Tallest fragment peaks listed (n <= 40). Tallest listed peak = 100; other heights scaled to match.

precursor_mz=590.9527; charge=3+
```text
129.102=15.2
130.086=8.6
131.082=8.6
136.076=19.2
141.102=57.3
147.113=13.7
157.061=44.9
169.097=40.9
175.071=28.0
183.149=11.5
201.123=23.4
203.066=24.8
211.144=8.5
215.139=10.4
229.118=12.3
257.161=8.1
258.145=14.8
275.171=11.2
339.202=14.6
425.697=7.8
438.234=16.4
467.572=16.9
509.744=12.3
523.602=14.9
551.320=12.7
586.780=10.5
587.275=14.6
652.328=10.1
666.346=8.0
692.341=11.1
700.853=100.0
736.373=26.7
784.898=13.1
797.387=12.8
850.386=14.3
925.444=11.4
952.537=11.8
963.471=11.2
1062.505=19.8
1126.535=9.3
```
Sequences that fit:
#1 SDPAPLQHQMDIYQK | secure, 99%
Mods: none | Elemental formula: C77H119N21O25S | Error: -2.5 ppm | Matched intensity: 80% | Protein: Transketolase (TKT, P29401) | Taxon: Homo sapiens | Precursor neutral mass: 1769.836 Da | Stretches of unproven order: S1-D2, L6-Q7
Ion assignments: 700.85 = y11^2+ | 141.10 = internal PA-28 | 169.10 = internal PA | 175.07 = a2 | 736.37 = y12^2+ | 203.07 = b2 | 201.12 = internal DI-28 | 1062.51 = y8 | 136.08 = immonium Y | 438.23 = y3 | 129.10 = y1-18 | 523.60 = y13^3+ | 258.15 = y2-17 | 339.20 = internal PLQ | 587.28 = y9-17^2+ | 147.11 = y1 | 784.90 = y13^2+ | 797.39 = y6 | 551.32 = y4 | 229.12 = internal DI | 183.15 = internal PL-28 | 925.44 = y7 | 275.17 = y2 | 692.34 = y11-17^2+ | 586.78 = y9-18^2+ | 652.33 = y10^2+ | 130.09 = y1-17 | 211.14 = internal PL | 257.16 = y2-18 | 666.35 = y5

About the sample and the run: Origin (species): Homo sapiens. Conditions of this sample: strain: HCA2-hTert; material: primary fibroblasts; genotype: wild type; treatment: heavy SILAC labeling (13C6 Arg, 13C6 Lys); time: 4 days of labeling; medium: SILAC MEM with 15% dialyzed FBS; setting: confluent quiescent culture; fraction: 4. Fragmentation: HCD.